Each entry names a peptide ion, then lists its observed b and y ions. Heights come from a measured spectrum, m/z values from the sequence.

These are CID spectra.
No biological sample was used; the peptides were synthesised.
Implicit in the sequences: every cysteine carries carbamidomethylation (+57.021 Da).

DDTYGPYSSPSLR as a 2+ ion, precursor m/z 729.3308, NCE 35
MZ 231.061 INT 12 <b2+>
MZ 288.203 INT 11 <y2+>
MZ 323.680 INT 2 <y6++>
MZ 332.109 INT 97 <b3+>
MZ 375.235 INT 17 <y3+>
MZ 405.211 INT 8 <y7++>
MZ 453.738 INT 65 <y8++>
MZ 472.288 INT 331 <y4+>
MZ 482.248 INT 38 <y9++>
MZ 495.172 INT 101 <b4+>
MZ 552.194 INT 234 <b5+>
MZ 559.320 INT 332 <y5+>
MZ 563.780 INT 228 <y10++>
MZ 614.304 INT 240 <y11++>
MZ 646.352 INT 251 <y6+>
MZ 649.246 INT 16 <b6+>
MZ 671.817 INT 14 <y12++>
MZ 809.415 INT 32 <y7+>
MZ 812.310 INT 157 <b7+>
MZ 899.342 INT 153 <b8+>
MZ 906.468 INT 613 <y8+>
MZ 963.489 INT 1000 <y9+>
MZ 986.374 INT 130 <b9+>
MZ 1083.427 INT 4 <b10+>
MZ 1126.553 INT 142 <y10+>
MZ 1170.459 INT 7 <b11+>
MZ 1227.600 INT 18 <y11+>
MZ 1283.543 INT 36 <b12+>

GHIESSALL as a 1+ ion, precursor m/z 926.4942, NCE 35
MZ 308.172 INT 15 <b3+>
MZ 316.223 INT 1 <y3+>
MZ 403.255 INT 1 <y4+>
MZ 437.214 INT 44 <b4+>
MZ 490.287 INT 2 <y5+>
MZ 524.246 INT 30 <b5+>
MZ 611.278 INT 45 <b6+>
MZ 619.330 INT 18 <y6+>
MZ 682.315 INT 343 <b7+>
MZ 732.414 INT 34 <y7+>
MZ 795.400 INT 1000 <b8+>
MZ 869.473 INT 1 <y8+>

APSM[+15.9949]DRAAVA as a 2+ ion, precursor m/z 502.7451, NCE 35
MZ 169.097 INT 10 <b2+>
MZ 189.123 INT 40 <y2+>
MZ 244.153 INT 2 <y5++>
MZ 256.129 INT 4 <b3+>
MZ 260.160 INT 9 <y3+>
MZ 331.198 INT 7 <y4+>
MZ 337.650 INT 10 <b6++>
MZ 373.169 INT 50 <b7++>
MZ 375.184 INT 2 <y7++>
MZ 408.687 INT 153 <b8++>
MZ 418.700 INT 23 <y8++>
MZ 458.221 INT 1000 <b9++>
MZ 467.227 INT 292 <y9++>
MZ 487.299 INT 30 <y5+>
MZ 518.192 INT 7 <b5+>
MZ 602.326 INT 27 <y6+>
MZ 674.293 INT 37 <b6+>
MZ 745.330 INT 44 <b7+>
MZ 749.361 INT 9 <y7+>
MZ 816.367 INT 164 <b8+>
MZ 836.393 INT 79 <y8+>
MZ 915.435 INT 22 <b9+>
MZ 933.446 INT 7 <y9+>

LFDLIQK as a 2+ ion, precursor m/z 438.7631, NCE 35
MZ 147.113 INT 113 <y1+>
MZ 251.173 INT 5 <y4++>
MZ 261.160 INT 210 <b2+>
MZ 275.171 INT 30 <y2+>
MZ 376.187 INT 76 <b3+>
MZ 382.221 INT 259 <y6++>
MZ 388.255 INT 50 <y3+>
MZ 489.271 INT 35 <b4+>
MZ 501.340 INT 74 <y4+>
MZ 602.355 INT 30 <b5+>
MZ 616.366 INT 1000 <y5+>
MZ 730.413 INT 51 <b6+>
MZ 763.435 INT 146 <y6+>

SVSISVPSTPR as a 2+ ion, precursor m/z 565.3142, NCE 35
MZ 175.119 INT 6 <y1+>
MZ 187.108 INT 34 <b2+>
MZ 272.172 INT 46 <y2+>
MZ 274.140 INT 24 <b3+>
MZ 279.156 INT 2 <y5++>
MZ 328.690 INT 2 <y6++>
MZ 372.206 INT 2 <y7++>
MZ 373.219 INT 19 <y3+>
MZ 387.224 INT 59 <b4+>
MZ 460.251 INT 15 <y4+>
MZ 472.264 INT 186 <y9++>
MZ 474.256 INT 77 <b5+>
MZ 521.798 INT 3 <y10++>
MZ 557.304 INT 1000 <y5+>
MZ 573.324 INT 39 <b6+>
MZ 656.373 INT 152 <y6+>
MZ 670.377 INT 4 <b7+>
MZ 743.405 INT 311 <y7+>
MZ 757.409 INT 5 <b8+>
MZ 856.489 INT 47 <y8+>
MZ 858.457 INT 28 <b9+>
MZ 943.521 INT 170 <y9+>
MZ 955.509 INT 2 <b10+>
MZ 1042.589 INT 1 <y10+>

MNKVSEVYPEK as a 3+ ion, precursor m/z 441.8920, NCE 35
MZ 138.581 INT 1 <y2++>
MZ 147.113 INT 18 <y1+>
MZ 187.108 INT 15 <y3++>
MZ 187.596 INT 1 <b3++>
MZ 237.131 INT 3 <b4++>
MZ 246.091 INT 29 <b2+>
MZ 268.639 INT 75 <y4++>
MZ 276.155 INT 12 <y2+>
MZ 280.647 INT 8 <b5++>
MZ 318.174 INT 41 <y5++>
MZ 345.168 INT 64 <b6++>
MZ 373.208 INT 312 <y3+>
MZ 374.186 INT 82 <b3+>
MZ 394.702 INT 99 <b7++>
MZ 426.211 INT 356 <y7++>
MZ 473.254 INT 34 <b4+>
MZ 476.234 INT 46 <b8++>
MZ 524.760 INT 109 <b9++>
MZ 536.271 INT 280 <y4+>
MZ 539.793 INT 172 <y9++>
MZ 560.286 INT 34 <b5+>
MZ 589.282 INT 55 <b10++>
MZ 596.814 INT 1000 <y10++>
MZ 635.340 INT 95 <y5+>
MZ 689.329 INT 81 <b6+>
MZ 764.383 INT 21 <y6+>
MZ 788.397 INT 73 <b7+>
MZ 851.415 INT 17 <y7+>
MZ 950.483 INT 11 <y8+>
MZ 951.460 INT 19 <b8+>

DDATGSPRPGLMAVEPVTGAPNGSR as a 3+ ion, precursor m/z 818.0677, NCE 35
MZ 231.061 INT 2 <b2+>
MZ 262.151 INT 4 <y2+>
MZ 265.638 INT 3 <y5++>
MZ 301.156 INT 2 <y6++>
MZ 302.098 INT 6 <b3+>
MZ 319.172 INT 6 <y3+>
MZ 380.191 INT 8 <y8++>
MZ 403.146 INT 22 <b4+>
MZ 429.725 INT 5 <y9++>
MZ 433.215 INT 7 <y4+>
MZ 449.207 INT 7 <b9++>
MZ 460.167 INT 7 <b5+>
MZ 478.251 INT 484 <y10++>
MZ 530.268 INT 339 <y5+>
MZ 534.259 INT 14 <b11++>
MZ 542.773 INT 89 <y11++>
MZ 547.199 INT 32 <b6+>
MZ 592.307 INT 15 <y12++>
MZ 599.780 INT 26 <b12++>
MZ 601.305 INT 129 <y6+>
MZ 627.826 INT 24 <y13++>
MZ 635.298 INT 126 <b13++>
MZ 644.252 INT 4 <b7+>
MZ 658.327 INT 451 <y7+>
MZ 684.832 INT 375 <b14++>
MZ 693.346 INT 15 <y14++>
MZ 749.354 INT 1000 <b15++>
MZ 749.888 INT 1000 <y15++>
MZ 759.374 INT 335 <y8+>
MZ 778.398 INT 16 <y16++>
MZ 797.880 INT 67 <b16++>
MZ 800.353 INT 154 <b8+>
MZ 826.925 INT 10 <y17++>
MZ 847.414 INT 226 <b17++>
MZ 858.443 INT 45 <y9+>
MZ 897.406 INT 3 <b9+>
MZ 897.938 INT 554 <b18++>
MZ 904.975 INT 12 <y18++>
MZ 926.449 INT 113 <b19++>
MZ 953.502 INT 218 <y19++>
MZ 954.428 INT 42 <b10+>
MZ 955.496 INT 878 <y10+>
MZ 961.967 INT 428 <b20++>
MZ 997.018 INT 17 <y20++>
MZ 1025.529 INT 95 <y21++>
MZ 1067.512 INT 43 <b11+>
MZ 1067.515 INT 43 <b22++>
MZ 1076.052 INT 33 <y22++>
MZ 1084.538 INT 185 <y11+>
MZ 1111.571 INT 7 <y23++>
MZ 1169.084 INT 2 <y24++>
MZ 1183.607 INT 25 <y12+>
MZ 1198.552 INT 36 <b12+>
MZ 1254.644 INT 7 <y13+>
MZ 1269.589 INT 45 <b13+>
MZ 1368.658 INT 74 <b14+>
MZ 1385.684 INT 2 <y14+>
MZ 1497.700 INT 252 <b15+>
MZ 1498.768 INT 178 <y15+>
MZ 1555.790 INT 1 <y16+>
MZ 1693.821 INT 2 <b17+>
MZ 1851.891 INT 2 <b19+>

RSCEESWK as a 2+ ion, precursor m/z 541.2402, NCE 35
MZ 244.140 INT 654 <b2+>
MZ 267.110 INT 36 <b4++>
MZ 275.137 INT 133 <y4++>
MZ 333.192 INT 280 <y2+>
MZ 339.658 INT 173 <y5++>
MZ 375.148 INT 355 <b6++>
MZ 404.171 INT 248 <b3+>
MZ 420.224 INT 400 <y3+>
MZ 463.190 INT 360 <y7++>
MZ 662.256 INT 322 <b5+>
MZ 749.288 INT 562 <b6+>
MZ 838.340 INT 1000 <y6+>
MZ 925.372 INT 162 <y7+>
MZ 935.368 INT 775 <b7+>

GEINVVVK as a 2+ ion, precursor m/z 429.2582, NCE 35
MZ 147.113 INT 87 <y1+>
MZ 187.071 INT 332 <b2+>
MZ 246.181 INT 107 <y2+>
MZ 300.155 INT 119 <b3+>
MZ 336.226 INT 88 <y6++>
MZ 345.250 INT 93 <y3+>
MZ 400.747 INT 18 <y7++>
MZ 414.198 INT 33 <b4+>
MZ 444.318 INT 60 <y4+>
MZ 513.267 INT 50 <b5+>
MZ 558.361 INT 411 <y5+>
MZ 612.335 INT 90 <b6+>
MZ 671.445 INT 1000 <y6+>
MZ 711.404 INT 218 <b7+>

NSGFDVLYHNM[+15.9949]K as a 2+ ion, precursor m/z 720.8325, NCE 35
MZ 259.104 INT 54 <b3+>
MZ 294.148 INT 37 <y2+>
MZ 406.172 INT 22 <b4+>
MZ 408.191 INT 132 <y3+>
MZ 411.202 INT 7 <y6++>
MZ 460.737 INT 44 <y7++>
MZ 517.241 INT 17 <b9++>
MZ 518.250 INT 32 <y8++>
MZ 521.199 INT 100 <b5+>
MZ 545.250 INT 256 <y4+>
MZ 574.262 INT 34 <b10++>
MZ 591.784 INT 79 <y9++>
MZ 620.267 INT 1000 <b6+>
MZ 620.295 INT 1000 <y10++>
MZ 647.780 INT 29 <b11++>
MZ 663.811 INT 487 <y11++>
MZ 708.313 INT 336 <y5+>
MZ 733.352 INT 29 <b7+>
MZ 821.397 INT 266 <y6+>
MZ 896.415 INT 52 <b8+>
MZ 920.466 INT 210 <y7+>
MZ 1033.474 INT 153 <b9+>
MZ 1035.493 INT 216 <y8+>
MZ 1147.517 INT 42 <b10+>
MZ 1182.561 INT 45 <y9+>
MZ 1239.583 INT 95 <y10+>
MZ 1294.552 INT 47 <b11+>
MZ 1326.615 INT 9 <y11+>